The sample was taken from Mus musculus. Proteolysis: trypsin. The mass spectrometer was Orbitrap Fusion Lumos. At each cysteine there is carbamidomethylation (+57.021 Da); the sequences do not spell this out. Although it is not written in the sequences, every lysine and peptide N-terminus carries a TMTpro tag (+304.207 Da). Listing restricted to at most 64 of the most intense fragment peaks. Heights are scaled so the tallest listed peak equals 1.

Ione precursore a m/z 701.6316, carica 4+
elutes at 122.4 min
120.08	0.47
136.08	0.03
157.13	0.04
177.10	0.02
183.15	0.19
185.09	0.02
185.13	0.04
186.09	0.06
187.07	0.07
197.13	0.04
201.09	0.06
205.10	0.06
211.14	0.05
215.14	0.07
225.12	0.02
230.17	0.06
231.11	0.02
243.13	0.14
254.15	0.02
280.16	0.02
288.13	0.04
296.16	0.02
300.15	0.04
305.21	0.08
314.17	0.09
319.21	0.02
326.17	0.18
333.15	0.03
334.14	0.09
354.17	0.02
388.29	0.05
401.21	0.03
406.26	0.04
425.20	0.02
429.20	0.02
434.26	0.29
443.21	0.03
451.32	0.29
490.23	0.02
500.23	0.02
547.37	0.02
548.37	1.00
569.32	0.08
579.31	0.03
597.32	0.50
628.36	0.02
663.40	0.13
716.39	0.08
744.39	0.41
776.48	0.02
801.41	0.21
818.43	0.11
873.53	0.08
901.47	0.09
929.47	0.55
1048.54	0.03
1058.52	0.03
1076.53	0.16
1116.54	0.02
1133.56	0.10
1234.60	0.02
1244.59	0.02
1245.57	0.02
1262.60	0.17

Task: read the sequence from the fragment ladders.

Precursor at m/z 701.6316 and 4+, hence neutral mass 2802.497 Da.

y series, C-terminal residue first, counted from water plus a proton (19.018):
y1 451.32: +432.30 = K(+304.21)
y2 548.37: +97.05 = P
y3 663.40: +115.03 = D
y4 776.48: +113.08 = L/I
y5 873.53: +97.05 = P
Difference between MH+ and the last y ion: 1929.97 = a stretch of undetermined residues

b ladder (N-terminus first), start = proton (1.007):
b1 434.26: +433.25 = E with the terminal +304.21
b2 597.32: +163.06 = Y
b3 744.39: +147.07 = F
b4 801.41: +57.02 = G
b5 929.47: +128.06 = Q
b6 1076.53: +147.06 = F
b7 1133.56: +57.03 = G
b8 1262.60: +129.04 = E

From b 1262.60, y 873.53 and the neutral mass: 668.38 = a stretch of undetermined residues

Reading, N- to C-terminus: EYFGQFGE[668.38]PLDPK (unresolved stretches are given as masses). L stands for leucine or isoleucine, which have the same mass.

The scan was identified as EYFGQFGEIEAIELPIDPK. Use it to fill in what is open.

668.38 = IEAIEL (calculated 668.374)
The peptide's calculated mass is 2802.498 Da.

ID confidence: 0.99
Annotation: 120.08 [F immonium] | 136.08 [Y immonium] | 157.13 [AI-CO internal] | 177.10 [FG-CO internal] | 183.15 [LP-CO internal] | 185.13 [AI internal] | 186.09 [GQ internal] | 187.07 [GE internal] | 201.09 [EA internal] | 205.10 [FG internal] | 211.14 [LP internal] | 215.14 [EI-CO internal] | 225.12 [EI-H2O internal] | 243.13 [EI internal] | 296.16 [IEA-H2O internal] | 300.15 [GEI internal] | 305.21 [tag ion] | 314.17 [IEA internal] | 326.17 [PID internal] | 333.15 [FGQ internal] | 334.14 [FGE internal] | 406.26 [a1+] | 429.20 [GEIE internal] | 434.26 [b1+] | 443.21 [EIEA internal] | 451.32 [y1+] | 548.37 [y2+] | 569.32 [a2+] | 579.31 [b2-H2O+] | 597.32 [b2+] | 663.40 [y3+] | 716.39 [a3+] | 744.39 [b3+] | 776.48 [y4+] | 801.41 [b4+] | 873.53 [y5+] | 901.47 [a5+] | 929.47 [b5+] | 1048.54 [a6+] | 1058.52 [b6-H2O+] | 1076.53 [b6+] | 1116.54 [b7-NH3+] | 1133.56 [b7+] | 1234.60 [a8+] | 1244.59 [b8-H2O+] | 1245.57 [b8-NH3+] | 1262.60 [b8+]